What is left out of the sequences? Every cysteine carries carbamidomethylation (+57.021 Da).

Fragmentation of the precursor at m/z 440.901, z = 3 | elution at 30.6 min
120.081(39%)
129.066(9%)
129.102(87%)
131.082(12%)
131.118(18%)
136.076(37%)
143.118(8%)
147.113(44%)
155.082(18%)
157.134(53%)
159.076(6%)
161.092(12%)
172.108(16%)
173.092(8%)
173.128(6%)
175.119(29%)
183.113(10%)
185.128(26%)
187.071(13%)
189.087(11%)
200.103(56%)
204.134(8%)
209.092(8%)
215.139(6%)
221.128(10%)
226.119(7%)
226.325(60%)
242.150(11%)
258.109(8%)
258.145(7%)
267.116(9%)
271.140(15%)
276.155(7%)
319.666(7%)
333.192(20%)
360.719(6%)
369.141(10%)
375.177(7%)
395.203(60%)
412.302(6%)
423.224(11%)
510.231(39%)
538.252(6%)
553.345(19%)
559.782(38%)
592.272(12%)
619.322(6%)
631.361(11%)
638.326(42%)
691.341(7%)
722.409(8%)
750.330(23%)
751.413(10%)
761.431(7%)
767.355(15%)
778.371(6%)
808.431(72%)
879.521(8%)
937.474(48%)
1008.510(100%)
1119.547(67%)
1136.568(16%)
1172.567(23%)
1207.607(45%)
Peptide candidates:
#1 IAQAEGLKDGYR - 99%
PTMs: none; Theoretical neutral mass: 1319.6834 Da; Matched intensity: 56%; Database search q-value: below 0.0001; Source protein: Histidine triad nucleotide binding protein 2 (Hint2, D4AB01); Location: 147-158; Protein's organism: Rattus norvegicus; Neutral mass: 1319.681 Da
Peaks accounted for:
  175.119 y1
  395.203 y3
  510.231 y4
  638.326 y5
  319.666 y5 2+
  751.413 y6
  808.431 y7
  937.474 y8
  1008.510 y9
  1136.568 y10
  1207.607 y11
  185.128 b2
  1119.547 y10-NH3
  559.782 y10-H2O 2+
  157.134 a2
  159.076 internal EG-CO
  172.108 internal AQ-CO
  187.071 internal EG
  200.103 internal AQ
  258.109 internal AEG
  271.140 internal AQA
  136.076 imm Y

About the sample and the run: The sample was prepared from Rattus norvegicus. Recorded for this sample: strain: Brown Norway; material: visual cortex. Proteins were subjected to digestion with trypsin. Measurements were performed with Orbitrap Exploris 480 as the instrument.